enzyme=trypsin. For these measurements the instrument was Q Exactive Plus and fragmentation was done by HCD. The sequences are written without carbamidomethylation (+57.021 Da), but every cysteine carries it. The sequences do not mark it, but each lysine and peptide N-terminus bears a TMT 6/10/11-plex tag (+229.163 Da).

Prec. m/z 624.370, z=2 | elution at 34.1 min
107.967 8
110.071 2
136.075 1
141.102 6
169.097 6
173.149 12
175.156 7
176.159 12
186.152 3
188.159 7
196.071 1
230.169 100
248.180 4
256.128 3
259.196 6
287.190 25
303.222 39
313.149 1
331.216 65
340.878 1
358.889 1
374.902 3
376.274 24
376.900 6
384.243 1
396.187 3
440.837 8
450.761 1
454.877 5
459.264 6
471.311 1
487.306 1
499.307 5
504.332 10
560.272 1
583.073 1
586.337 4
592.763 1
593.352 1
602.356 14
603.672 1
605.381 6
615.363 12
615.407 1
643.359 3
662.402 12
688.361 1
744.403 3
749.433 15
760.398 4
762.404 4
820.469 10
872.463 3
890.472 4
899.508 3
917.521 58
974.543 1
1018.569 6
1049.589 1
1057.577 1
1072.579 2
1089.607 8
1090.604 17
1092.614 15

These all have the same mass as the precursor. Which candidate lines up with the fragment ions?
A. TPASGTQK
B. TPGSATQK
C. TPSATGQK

It is A, TPASGTQK. Counting the matched b and y ions gives 14 for A, 10 for B and 10 for C.

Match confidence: secure
Assigned peaks:
141.102 internal-PA-CO
169.097 internal-PA
230.169 intact tag
256.128 internal-PAS
303.222 a1
313.149 internal-PASG
331.216 b1
376.274 y1
459.264 y7^2+
471.311 a3
487.306 y2-NH3
499.307 b3
504.332 y2
586.337 b4
605.381 y3
615.363 parent-H2O^2+
643.359 b5
662.402 y4
744.403 b6
749.433 y5
820.469 y6
872.463 b7
899.508 y7-H2O
917.521 y7